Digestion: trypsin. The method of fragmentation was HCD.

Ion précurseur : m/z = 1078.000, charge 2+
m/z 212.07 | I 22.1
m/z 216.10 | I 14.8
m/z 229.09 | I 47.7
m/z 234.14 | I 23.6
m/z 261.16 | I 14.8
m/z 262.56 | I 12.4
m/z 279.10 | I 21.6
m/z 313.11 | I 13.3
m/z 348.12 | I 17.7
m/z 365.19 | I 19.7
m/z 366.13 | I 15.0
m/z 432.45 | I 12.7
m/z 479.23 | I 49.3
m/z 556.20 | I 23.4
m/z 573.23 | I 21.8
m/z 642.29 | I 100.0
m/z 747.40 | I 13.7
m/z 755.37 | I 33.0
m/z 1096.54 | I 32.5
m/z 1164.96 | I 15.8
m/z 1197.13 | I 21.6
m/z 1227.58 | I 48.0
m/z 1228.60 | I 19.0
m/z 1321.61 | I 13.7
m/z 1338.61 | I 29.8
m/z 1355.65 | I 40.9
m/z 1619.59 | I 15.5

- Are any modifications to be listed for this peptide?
  Nope.

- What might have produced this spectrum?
  - NNTNENIQMNNLIYNMSK - confident, 99%

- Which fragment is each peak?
    234.14 y2
  365.19 y3
  479.23 y4
  642.29 y5
  755.37 y6
  1096.54 y9
  1227.58 y10
  1355.65 y11
  229.09 b2
  573.23 b5
  212.07 b2-NH3
  313.11 b3-NH3
  556.20 b5-NH3
  216.10 int NT

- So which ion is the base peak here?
  m/z 642.29 is labelled y5, which refers to the last 5 residues (YNMSK), charge 1+.

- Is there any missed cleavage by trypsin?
  None present.